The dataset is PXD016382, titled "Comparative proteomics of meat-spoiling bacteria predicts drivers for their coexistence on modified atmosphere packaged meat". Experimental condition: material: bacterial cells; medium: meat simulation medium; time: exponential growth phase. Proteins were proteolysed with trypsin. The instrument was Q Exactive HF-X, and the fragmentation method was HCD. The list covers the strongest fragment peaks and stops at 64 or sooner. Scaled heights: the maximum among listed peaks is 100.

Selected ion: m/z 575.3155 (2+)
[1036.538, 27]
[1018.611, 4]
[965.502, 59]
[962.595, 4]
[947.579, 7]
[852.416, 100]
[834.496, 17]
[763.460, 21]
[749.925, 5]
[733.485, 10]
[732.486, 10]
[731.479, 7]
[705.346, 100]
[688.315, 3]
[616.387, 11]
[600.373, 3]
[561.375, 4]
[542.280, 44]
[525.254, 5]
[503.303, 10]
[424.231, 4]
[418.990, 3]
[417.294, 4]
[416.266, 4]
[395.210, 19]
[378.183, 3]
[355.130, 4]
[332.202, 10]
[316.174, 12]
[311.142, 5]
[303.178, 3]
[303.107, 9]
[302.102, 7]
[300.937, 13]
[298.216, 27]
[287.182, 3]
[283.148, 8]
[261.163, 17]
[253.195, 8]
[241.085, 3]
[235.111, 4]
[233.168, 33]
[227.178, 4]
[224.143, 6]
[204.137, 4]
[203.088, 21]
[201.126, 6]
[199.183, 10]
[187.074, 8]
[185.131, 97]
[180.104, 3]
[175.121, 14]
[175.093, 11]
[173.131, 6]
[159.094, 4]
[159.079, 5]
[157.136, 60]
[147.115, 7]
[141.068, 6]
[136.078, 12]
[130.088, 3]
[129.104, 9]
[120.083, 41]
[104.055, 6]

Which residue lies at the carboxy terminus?
Arginine, written R.

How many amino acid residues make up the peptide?
Residues: 9.

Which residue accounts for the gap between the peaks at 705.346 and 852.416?
The spacing comes out at 147.070. That corresponds to phenylalanine (F), residue mass 147.068.

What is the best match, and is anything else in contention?
LALFYFGYR
Confidence in the match: high
Other candidates: none

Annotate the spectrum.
{"imm F": 120.08, "imm Y": 136.08, "a2": 157.14, "y1": 175.12, "b2": 185.13, "internal-LF-CO": 233.17, "internal-LF": 261.16, "internal-FY-CO": 283.15, "b3": 298.22, "internal-FY": 311.14, "internal-ALF": 332.20, "y3-NH3": 378.18, "y3": 395.21, "internal-LFY": 424.23, "y4-NH3": 525.25, "y4": 542.28, "y5-NH3": 688.32, "y5": 705.35, "y6": 852.42, "y7": 965.50, "y8": 1036.54}

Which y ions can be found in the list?
y1, y3, y4, y5, y6, y7 and y8.